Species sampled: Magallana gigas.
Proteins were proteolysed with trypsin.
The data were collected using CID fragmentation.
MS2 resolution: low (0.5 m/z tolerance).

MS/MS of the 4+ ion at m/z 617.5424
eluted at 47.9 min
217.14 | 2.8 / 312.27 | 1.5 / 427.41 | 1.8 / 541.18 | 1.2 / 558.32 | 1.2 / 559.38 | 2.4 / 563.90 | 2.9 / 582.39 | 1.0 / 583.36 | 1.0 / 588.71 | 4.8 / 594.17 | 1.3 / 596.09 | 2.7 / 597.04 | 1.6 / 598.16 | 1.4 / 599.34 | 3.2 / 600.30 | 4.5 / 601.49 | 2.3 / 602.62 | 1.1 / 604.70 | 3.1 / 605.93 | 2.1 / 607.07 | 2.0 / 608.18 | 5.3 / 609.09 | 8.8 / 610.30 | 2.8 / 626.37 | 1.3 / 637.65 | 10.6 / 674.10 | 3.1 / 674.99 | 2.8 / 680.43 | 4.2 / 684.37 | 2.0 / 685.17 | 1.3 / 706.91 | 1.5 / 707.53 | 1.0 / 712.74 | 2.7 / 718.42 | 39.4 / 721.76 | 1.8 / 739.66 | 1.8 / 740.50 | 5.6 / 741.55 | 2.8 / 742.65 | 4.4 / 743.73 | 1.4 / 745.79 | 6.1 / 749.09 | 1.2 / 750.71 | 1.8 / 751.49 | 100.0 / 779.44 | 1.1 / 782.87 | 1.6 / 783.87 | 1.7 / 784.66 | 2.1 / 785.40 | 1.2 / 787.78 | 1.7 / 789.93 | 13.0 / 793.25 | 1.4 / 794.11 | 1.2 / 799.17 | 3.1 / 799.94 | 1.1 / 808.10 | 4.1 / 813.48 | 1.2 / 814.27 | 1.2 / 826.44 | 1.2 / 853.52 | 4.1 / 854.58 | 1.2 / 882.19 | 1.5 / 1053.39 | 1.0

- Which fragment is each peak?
  - y6, 740.50
- y7 +L, 853.52
- y16(3+), 637.65
- y18(3+) +NQ, 718.42
- b2 +TD, 217.14
- b13(2+), 751.49
- b14(2+) +I, 808.10
- y6 M+1, 741.55
- y7 M+1, 854.58

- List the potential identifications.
  TDVNQFHEETADNILNDQHVK - near certain, 99%